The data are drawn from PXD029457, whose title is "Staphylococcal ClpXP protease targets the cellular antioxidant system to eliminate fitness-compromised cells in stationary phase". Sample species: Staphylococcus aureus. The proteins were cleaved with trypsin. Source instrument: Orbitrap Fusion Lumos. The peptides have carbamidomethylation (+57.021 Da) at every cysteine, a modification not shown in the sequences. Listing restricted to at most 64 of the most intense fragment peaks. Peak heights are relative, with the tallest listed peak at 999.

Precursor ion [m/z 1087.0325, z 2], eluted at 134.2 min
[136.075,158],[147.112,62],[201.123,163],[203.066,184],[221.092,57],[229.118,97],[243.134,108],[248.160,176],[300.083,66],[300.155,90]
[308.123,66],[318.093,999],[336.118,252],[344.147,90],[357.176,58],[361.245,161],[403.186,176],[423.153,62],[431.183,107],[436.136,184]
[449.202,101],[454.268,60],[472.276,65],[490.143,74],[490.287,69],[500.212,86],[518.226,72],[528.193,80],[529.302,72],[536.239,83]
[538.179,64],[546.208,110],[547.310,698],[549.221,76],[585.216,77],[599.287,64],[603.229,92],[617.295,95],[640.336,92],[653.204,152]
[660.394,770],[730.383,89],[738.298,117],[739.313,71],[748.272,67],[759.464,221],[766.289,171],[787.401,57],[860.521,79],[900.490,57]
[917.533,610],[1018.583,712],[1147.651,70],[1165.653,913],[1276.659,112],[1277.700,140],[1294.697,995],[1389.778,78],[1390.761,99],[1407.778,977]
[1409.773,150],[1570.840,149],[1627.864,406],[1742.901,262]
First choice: SDDIDGYLEFTGTVLGELTK (confidence 0.99)
Modified residues: none
Calculated mass: 2172.0474 Da
Precursor error: +1.4 ppm
Intensity explained: 85%
Residues the ladder does not order: S1-D2
Assignments:
[136.075,158] (Y immonium),[147.112,62] (y1),[201.123,163] (internal-TV),[203.066,184] (b2),[221.092,57] (internal-GY),[229.118,97] (internal-DI),[243.134,108] (internal-LE),[248.160,176] (y2),[300.083,66] (b3-H2O),[300.155,90] (internal-LGE)
[308.123,66] (n/a),[318.093,999] (b3),[336.118,252] (internal-DGY),[344.147,90] (internal-DDI),[357.176,58] (n/a),[361.245,161] (y3),[403.186,176] (a4),[423.153,62] (n/a),[431.183,107] (b4),[436.136,184] (n/a)
[449.202,101] (internal-IDGY),[454.268,60] (n/a),[472.276,65] (y4-H2O),[490.143,74] (n/a),[490.287,69] (y4),[500.212,86] (n/a),[518.226,72] (n/a),[528.193,80] (b5-H2O),[529.302,72] (y5-H2O),[536.239,83] (n/a)
[538.179,64] (n/a),[546.208,110] (b5),[547.310,698] (y5),[549.221,76] (n/a),[585.216,77] (b6-H2O),[599.287,64] (n/a),[603.229,92] (b6),[617.295,95] (n/a),[640.336,92] (n/a),[653.204,152] (n/a)
[660.394,770] (y6),[730.383,89] (n/a),[738.298,117] (a7),[739.313,71] (n/a),[748.272,67] (b7-H2O),[759.464,221] (y7),[766.289,171] (b7),[787.401,57] (n/a),[860.521,79] (y8),[900.490,57] (n/a)
[917.533,610] (y9),[1018.583,712] (y10),[1147.651,70] (y11-H2O),[1165.653,913] (y11),[1276.659,112] (n/a),[1277.700,140] (n/a),[1294.697,995] (y12),[1389.778,78] (y13-H2O),[1390.761,99] (y13-NH3),[1407.778,977] (y13)
[1409.773,150] (n/a),[1570.840,149] (y14),[1627.864,406] (y15),[1742.901,262] (y16)